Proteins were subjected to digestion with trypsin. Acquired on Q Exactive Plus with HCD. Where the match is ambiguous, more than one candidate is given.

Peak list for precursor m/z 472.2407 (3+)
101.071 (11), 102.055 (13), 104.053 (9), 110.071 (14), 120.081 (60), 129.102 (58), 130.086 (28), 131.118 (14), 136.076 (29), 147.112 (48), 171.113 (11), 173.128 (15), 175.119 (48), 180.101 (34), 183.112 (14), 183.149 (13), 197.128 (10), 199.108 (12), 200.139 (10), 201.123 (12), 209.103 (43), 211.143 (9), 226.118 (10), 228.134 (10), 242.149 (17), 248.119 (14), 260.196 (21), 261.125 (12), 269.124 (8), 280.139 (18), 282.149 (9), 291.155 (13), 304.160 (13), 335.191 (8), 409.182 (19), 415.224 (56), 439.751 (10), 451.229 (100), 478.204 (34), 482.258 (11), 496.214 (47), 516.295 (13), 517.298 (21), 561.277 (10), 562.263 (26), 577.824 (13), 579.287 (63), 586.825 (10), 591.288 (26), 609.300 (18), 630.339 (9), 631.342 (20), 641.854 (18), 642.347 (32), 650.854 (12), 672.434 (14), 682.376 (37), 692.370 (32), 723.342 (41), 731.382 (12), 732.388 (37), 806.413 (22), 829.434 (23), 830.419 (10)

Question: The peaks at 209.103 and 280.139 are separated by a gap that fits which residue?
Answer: The distance between the peaks is 71.036, which fits the residue mass of alanine (A), 71.037.

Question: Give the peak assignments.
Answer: 175.119 is y(1) +R; 304.160 is y(2) +E; 451.229 is y(3) +F; 226.118 is y(3)++; 579.287 is y(4) +Q; 692.370 is y(5) +L; 806.413 is y(6) +N; 209.103 is b(2) +AH; 280.139 is b(3) +A; 409.182 is b(4) +E; 496.214 is b(5) +S; 609.300 is b(6) +I; 723.342 is b(7) +N; 561.277 is y(4)-H2O; 562.263 is y(4)-NH3; 478.204 is b(5)-H2O; 591.288 is b(6)-H2O; 173.128 is internal-SI-CO; 183.112 is internal-SI-H2O; 200.139 is internal-IN-CO; 201.123 is internal-SI; 228.134 is internal-IN; 242.149 is internal-LQ; 101.071 is Q immonium; 102.055 is E immonium; 110.071 is H immonium; 120.081 is F immonium

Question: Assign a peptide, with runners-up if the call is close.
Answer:
#1 AHAESINLQFER: very high